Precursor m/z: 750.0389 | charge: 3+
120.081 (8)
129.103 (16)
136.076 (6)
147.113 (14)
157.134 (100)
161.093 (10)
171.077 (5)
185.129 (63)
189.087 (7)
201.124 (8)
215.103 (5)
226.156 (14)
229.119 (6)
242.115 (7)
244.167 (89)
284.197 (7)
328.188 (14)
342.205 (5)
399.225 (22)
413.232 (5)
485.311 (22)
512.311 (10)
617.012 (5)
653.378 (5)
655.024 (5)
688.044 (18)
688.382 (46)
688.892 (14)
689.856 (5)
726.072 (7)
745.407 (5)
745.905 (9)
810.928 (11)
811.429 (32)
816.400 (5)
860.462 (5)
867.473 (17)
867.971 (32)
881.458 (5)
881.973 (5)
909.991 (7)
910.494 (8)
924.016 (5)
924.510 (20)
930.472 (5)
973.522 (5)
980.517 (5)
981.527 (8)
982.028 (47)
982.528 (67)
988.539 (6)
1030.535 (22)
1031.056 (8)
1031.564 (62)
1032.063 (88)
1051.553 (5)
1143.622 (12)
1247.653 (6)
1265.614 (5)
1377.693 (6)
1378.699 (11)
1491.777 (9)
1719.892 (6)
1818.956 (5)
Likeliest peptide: TSAEDLEMDIIYDVAHNIAK, 0.90
Modified residues: none
Theoretical neutral mass: 2247.0729 Da
Precursor error: +9.8 ppm
Matched intensity: 12%
Backbone bonds with an ion: 7 of 19
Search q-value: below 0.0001
Taxon: Methanococcus maripaludis
Neutral mass: 2247.095 Da
Stretches of unproven order: T1-S2, A3-E4, D5-I10, D13-V14, A15-A19
Peaks accounted for: 129.103: y1-18, 136.076: Y immonium, 147.113: y1, 161.093: a2, 171.077: b2-18, 189.087: b2, 201.124: y2-17, 242.115: b3-18, 653.378: y6, 867.473: y8, 930.472: y16(2+), 1030.535: y9, 1143.622: y10
Further peaks fit a co-eluting peptide: AIVDLIMDKTRELFDAGLPK, charge 3, m/z 749.09; its peaks: 185.129: b2, 244.167: y2, 284.197: b3, 399.225: b4, 485.311: y5, 512.311: b5

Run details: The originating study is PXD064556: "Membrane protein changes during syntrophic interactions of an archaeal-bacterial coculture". Species in the dataset: Nitratidesulfovibrio vulgaris str. Hildenborough and Methanococcus maripaludis S2. The sample: material: whole cells; medium: CCMA medium, anaerobic, 37 °C; time: stationary phase. Digest: trypsin. Precursors were fragmented using HCD; instrument: Orbitrap Exploris 480.